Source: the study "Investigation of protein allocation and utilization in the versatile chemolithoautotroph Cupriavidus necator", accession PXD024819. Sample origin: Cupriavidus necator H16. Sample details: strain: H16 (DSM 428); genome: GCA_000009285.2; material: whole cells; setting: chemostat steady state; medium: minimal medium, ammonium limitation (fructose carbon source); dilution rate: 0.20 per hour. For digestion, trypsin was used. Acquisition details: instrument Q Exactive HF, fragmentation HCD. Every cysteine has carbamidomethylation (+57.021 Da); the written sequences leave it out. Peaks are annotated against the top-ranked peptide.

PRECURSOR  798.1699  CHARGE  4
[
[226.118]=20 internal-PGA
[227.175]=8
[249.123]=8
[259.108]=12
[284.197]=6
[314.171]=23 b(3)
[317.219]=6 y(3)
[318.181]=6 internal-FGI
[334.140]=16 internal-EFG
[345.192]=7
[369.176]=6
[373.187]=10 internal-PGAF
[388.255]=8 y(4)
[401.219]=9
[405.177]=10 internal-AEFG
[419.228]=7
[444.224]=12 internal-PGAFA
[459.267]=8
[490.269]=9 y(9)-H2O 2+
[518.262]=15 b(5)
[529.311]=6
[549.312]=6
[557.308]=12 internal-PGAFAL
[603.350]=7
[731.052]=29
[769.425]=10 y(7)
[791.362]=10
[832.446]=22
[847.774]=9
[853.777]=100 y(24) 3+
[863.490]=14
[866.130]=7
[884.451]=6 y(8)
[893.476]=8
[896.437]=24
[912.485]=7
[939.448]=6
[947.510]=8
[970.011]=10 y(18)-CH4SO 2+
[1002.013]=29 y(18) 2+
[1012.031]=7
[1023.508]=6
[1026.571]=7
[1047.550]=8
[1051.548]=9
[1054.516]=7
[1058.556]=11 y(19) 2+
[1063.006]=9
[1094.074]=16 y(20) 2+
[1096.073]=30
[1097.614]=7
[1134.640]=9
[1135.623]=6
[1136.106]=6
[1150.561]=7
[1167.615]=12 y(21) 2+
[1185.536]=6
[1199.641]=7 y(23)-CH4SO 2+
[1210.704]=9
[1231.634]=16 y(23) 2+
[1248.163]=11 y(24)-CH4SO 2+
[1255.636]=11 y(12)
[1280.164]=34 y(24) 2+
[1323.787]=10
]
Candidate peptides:
1. LAEFGIPGAFALPRPM(ox)LHSGNLDFSFAGLK | 90%
Theoretical neutral mass: 3188.6481 Da
Backbone bonds with an ion: 13 of 29
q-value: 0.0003
Protein: tRNA N6-adenosine threonylcarbamoyltransferase (tsaD, Q0K862)
Neutral mass: 3188.650 Da
Residues the ladder does not order: L1-E3, F4-G5, G8-A9, P13-H18, S19-L22, F24-F26, G28-K30